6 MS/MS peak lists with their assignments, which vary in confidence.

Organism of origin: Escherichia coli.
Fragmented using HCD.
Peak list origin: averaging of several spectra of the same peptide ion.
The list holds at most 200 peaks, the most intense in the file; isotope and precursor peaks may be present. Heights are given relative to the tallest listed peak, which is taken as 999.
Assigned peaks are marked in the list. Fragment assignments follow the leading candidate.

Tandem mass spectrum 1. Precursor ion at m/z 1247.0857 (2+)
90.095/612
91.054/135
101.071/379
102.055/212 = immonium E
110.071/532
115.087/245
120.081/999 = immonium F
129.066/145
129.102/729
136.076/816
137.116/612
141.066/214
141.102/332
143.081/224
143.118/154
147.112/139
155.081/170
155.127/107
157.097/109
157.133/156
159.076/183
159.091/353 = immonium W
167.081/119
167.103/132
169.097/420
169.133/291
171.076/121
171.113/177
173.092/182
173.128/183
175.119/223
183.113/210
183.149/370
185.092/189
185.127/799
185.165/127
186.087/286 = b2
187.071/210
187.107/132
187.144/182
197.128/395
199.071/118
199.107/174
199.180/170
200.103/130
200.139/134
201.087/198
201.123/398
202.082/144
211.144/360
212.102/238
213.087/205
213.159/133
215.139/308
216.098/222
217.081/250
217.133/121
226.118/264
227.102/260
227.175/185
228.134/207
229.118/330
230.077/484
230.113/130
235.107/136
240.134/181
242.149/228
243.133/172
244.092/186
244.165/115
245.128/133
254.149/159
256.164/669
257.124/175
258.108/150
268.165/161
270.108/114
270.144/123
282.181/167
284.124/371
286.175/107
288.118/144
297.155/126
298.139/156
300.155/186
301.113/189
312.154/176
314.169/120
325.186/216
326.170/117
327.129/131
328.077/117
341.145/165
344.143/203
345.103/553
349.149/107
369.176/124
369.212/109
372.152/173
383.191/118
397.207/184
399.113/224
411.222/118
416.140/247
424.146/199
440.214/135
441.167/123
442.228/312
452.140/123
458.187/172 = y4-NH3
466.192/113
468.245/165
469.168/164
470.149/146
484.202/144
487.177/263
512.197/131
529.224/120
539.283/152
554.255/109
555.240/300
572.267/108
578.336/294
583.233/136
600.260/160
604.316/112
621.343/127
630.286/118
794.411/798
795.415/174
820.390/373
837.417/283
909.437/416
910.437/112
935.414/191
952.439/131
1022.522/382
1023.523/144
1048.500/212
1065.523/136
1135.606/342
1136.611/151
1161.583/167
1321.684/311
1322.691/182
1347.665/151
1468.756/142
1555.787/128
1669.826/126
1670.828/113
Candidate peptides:
* [Carbamyl]-AANDDLLNSFWLLDSEK[Carbamyl]GEAR[Carbamyl] (60%)
* something else (40%)

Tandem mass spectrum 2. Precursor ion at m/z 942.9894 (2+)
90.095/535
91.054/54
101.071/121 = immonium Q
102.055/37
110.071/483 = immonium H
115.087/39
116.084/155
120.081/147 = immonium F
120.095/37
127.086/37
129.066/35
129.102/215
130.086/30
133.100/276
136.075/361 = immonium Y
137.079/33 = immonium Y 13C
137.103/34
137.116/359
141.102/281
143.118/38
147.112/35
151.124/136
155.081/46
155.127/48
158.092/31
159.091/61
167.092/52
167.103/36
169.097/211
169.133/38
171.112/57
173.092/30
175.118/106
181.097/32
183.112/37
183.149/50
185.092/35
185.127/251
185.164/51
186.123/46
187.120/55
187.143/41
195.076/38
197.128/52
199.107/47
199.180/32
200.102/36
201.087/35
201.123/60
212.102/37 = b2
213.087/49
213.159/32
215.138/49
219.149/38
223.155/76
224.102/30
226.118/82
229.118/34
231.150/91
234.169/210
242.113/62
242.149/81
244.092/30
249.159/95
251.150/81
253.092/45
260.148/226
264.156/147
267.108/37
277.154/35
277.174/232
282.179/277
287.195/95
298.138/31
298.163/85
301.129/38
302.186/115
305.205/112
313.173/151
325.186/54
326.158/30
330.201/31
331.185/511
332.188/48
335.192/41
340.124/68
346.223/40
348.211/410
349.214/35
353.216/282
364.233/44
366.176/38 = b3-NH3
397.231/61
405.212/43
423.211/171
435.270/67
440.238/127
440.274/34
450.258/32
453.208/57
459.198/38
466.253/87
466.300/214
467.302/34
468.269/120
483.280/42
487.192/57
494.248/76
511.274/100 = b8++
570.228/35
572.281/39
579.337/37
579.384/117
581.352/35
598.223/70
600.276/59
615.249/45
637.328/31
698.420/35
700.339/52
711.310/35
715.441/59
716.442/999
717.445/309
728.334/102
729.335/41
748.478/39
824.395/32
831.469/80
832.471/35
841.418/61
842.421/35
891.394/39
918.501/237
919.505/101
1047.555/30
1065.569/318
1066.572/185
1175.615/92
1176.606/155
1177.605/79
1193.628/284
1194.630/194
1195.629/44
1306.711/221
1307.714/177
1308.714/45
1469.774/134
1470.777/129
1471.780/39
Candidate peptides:
* [Carbamyl]-APK[Carbamyl]YIQFSDHIIAPR[Carbamyl] (60%)
* DHQIVVDIPHGEAWLR (10%)
* something else (30%)

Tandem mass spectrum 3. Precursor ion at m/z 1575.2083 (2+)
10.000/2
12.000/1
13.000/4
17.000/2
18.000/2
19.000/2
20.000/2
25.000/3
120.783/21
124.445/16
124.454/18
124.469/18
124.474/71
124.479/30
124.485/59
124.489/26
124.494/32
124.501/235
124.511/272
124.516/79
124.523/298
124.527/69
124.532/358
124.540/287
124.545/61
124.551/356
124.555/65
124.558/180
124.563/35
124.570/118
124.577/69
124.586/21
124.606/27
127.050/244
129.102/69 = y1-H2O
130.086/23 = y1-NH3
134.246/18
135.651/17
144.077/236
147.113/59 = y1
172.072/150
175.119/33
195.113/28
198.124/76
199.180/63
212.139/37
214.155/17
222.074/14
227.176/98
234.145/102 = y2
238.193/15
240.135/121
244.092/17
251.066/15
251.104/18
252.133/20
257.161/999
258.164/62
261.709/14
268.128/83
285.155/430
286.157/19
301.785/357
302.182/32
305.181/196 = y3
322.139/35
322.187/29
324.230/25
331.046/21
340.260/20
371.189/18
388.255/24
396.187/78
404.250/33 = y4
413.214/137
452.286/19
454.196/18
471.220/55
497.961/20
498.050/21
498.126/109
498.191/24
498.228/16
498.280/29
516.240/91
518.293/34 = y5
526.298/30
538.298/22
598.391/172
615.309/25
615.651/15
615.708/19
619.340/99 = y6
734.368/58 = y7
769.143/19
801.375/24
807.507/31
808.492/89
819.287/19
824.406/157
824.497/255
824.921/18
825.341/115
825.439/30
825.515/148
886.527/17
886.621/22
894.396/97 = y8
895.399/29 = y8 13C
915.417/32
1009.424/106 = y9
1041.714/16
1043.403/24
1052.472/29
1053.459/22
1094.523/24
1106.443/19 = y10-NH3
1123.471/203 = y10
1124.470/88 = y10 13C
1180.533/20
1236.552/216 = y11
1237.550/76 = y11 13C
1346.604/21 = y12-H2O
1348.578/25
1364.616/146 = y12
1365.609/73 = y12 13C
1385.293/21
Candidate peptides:
* T[Phospho]ASLAQEGATSSAVGFNIQLNDC[Carbamidomethyl]DTNVASK (35%)
* TASLAQEGATSS[Phospho]AVGFNIQLNDC[Carbamidomethyl]DTNVASK (20%)
* TASLAQEGAT[Phospho]SSAVGFNIQLNDC[Carbamidomethyl]DTNVASK (15%)
* TASLAQEGATS[Phospho]SAVGFNIQLNDC[Carbamidomethyl]DTNVASK (10%)
* something else (20%)

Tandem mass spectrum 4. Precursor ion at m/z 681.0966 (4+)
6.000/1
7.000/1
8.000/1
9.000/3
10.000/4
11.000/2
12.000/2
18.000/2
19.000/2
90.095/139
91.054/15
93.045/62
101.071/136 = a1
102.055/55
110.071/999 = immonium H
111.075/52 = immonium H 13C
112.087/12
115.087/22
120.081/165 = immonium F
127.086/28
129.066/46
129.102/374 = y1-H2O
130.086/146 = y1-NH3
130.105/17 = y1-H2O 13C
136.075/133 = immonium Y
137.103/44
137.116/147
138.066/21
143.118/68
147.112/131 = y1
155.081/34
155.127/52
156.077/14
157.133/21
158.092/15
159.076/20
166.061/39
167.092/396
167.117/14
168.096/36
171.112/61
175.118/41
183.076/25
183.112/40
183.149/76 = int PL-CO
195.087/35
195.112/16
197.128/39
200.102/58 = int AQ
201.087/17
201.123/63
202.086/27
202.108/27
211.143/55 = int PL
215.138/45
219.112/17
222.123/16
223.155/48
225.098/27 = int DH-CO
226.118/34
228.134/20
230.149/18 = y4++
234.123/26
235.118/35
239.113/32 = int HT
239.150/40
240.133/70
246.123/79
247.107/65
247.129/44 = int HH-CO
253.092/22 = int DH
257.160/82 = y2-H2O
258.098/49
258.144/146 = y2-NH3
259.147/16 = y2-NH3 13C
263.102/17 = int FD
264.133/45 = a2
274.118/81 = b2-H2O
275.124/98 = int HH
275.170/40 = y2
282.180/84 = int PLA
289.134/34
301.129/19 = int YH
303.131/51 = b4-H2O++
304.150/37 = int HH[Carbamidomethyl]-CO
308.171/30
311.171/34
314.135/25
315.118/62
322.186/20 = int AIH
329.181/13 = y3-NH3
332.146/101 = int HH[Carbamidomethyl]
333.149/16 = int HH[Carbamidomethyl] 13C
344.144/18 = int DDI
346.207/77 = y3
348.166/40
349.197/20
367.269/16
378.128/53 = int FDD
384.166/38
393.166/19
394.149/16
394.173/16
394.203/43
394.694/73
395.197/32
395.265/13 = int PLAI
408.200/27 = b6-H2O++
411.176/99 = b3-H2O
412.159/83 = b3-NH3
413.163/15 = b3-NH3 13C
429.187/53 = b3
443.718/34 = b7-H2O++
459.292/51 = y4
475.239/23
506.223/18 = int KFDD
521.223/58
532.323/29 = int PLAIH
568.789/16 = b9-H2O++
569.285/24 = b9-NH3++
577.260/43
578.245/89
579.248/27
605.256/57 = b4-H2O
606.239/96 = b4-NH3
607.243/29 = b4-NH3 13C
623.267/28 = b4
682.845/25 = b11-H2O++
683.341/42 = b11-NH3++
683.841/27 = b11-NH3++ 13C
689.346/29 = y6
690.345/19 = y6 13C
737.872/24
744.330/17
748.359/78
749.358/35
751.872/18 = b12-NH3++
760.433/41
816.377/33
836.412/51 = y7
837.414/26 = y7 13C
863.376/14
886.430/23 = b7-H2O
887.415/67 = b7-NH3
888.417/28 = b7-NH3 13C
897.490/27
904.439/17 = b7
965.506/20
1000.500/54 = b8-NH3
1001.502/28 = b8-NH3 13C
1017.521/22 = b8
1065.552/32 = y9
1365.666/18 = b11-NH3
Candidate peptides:
* QYHH[Carbamidomethyl]PLAIHLDHHTKFDDIAQK (98%)
Formula: C123H181N37O34
Species: Escherichia coli

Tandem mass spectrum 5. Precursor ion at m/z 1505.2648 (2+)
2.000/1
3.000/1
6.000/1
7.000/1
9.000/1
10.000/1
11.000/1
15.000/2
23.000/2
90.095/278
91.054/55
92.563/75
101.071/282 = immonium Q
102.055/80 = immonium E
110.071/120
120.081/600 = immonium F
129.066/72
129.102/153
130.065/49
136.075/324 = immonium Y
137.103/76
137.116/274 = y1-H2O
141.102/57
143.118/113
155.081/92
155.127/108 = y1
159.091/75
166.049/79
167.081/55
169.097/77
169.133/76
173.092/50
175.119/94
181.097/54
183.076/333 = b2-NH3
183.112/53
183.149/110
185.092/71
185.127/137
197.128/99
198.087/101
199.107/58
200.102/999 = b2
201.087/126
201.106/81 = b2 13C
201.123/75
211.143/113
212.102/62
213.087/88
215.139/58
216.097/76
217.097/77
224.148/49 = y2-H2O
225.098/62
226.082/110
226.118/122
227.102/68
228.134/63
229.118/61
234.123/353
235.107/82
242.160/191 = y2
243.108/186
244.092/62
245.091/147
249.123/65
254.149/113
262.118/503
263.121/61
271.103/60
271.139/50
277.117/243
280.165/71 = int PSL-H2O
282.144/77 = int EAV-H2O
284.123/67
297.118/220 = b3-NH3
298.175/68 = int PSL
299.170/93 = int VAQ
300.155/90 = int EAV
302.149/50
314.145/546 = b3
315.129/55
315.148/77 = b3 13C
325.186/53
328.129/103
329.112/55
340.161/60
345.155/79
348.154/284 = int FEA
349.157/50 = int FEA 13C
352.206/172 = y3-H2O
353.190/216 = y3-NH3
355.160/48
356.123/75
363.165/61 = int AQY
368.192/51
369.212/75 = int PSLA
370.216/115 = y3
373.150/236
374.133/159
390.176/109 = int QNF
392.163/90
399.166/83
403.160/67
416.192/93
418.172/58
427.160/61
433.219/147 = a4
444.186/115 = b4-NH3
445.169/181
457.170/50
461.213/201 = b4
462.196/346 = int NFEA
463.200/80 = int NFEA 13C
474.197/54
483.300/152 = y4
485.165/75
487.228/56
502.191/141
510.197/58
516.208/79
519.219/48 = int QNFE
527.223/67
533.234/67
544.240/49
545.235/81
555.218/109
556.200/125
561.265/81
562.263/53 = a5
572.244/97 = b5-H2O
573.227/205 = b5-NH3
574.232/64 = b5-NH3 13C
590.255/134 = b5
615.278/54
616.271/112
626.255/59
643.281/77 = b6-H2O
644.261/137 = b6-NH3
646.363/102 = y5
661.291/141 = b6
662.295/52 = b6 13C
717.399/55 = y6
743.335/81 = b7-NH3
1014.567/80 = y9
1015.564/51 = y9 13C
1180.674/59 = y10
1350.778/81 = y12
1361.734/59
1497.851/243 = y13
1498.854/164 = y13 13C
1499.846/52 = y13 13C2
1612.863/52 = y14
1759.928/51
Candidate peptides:
* AQNFEAVAQYQFDFGLR[Label:13C(6)15N(4)]PSLAYLQSK[Label:13C(6)15N(2)] (99%)
Formula: C126[13C]12H203N29[15N]6O40
Species: Escherichia coli

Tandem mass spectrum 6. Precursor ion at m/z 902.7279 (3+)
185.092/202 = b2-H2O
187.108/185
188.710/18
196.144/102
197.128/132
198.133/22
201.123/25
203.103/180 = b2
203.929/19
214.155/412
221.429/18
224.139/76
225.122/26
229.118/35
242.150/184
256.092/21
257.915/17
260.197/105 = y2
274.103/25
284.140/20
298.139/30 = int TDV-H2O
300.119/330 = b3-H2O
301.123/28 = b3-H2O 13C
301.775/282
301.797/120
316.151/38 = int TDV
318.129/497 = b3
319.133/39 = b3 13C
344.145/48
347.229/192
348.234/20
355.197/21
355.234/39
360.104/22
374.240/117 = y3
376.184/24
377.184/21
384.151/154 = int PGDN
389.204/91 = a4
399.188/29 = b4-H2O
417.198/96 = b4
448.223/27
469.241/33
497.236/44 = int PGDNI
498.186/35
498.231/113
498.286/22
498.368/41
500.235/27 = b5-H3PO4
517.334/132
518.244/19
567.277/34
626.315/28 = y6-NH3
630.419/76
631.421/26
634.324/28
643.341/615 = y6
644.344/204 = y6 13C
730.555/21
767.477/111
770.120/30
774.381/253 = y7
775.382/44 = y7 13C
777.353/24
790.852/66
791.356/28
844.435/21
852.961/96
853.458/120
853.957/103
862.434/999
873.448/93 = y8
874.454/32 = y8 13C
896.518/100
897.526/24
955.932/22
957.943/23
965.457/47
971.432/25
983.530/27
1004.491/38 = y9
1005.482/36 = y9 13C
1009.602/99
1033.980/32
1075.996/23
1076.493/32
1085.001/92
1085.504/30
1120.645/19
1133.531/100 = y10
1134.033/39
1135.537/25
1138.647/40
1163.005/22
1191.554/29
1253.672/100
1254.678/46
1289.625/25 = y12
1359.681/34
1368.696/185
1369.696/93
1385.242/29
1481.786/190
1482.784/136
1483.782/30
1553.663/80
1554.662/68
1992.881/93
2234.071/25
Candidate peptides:
* TTDVT[Phospho]GT[Phospho]IELPEGVEMVMPGDNIK (99%)
Formula: C108H182N26O46P2S2